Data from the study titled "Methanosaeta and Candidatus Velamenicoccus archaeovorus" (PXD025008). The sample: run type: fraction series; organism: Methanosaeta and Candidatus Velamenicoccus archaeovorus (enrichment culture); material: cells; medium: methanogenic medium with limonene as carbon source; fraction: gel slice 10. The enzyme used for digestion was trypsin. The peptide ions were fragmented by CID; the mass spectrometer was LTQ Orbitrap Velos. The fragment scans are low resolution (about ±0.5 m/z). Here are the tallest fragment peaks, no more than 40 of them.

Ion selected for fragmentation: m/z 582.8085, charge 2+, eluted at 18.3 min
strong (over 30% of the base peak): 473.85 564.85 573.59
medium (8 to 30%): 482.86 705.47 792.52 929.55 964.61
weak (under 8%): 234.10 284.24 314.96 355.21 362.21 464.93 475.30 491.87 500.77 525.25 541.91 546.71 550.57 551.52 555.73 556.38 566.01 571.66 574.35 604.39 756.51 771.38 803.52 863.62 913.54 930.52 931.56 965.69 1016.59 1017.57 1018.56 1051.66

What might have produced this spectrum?
ISTASTEIQSK (99%)

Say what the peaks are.
y2 (234.10); y3 (362.21); y4 (475.30); y5 (604.39); y6 (705.47); y7 (792.52); y8 (863.62); y9 (964.61); y9++ (482.86); y10 (1051.66); b8 (803.52); b9 (931.56); b10 (1018.56); y9-H2O++ (473.85); b3-H2O (284.24); b4-H2O (355.21); b9-H2O (913.54); prec-H2O++ (573.59); y9 13C (965.69)

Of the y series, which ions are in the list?
y2, y3, y4, y5, y6, y7, y8, y9 and y10.

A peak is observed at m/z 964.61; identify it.
Assignment for m/z 964.61: y9, i.e. the last 9 residues (TASTEIQSK), charge 1+.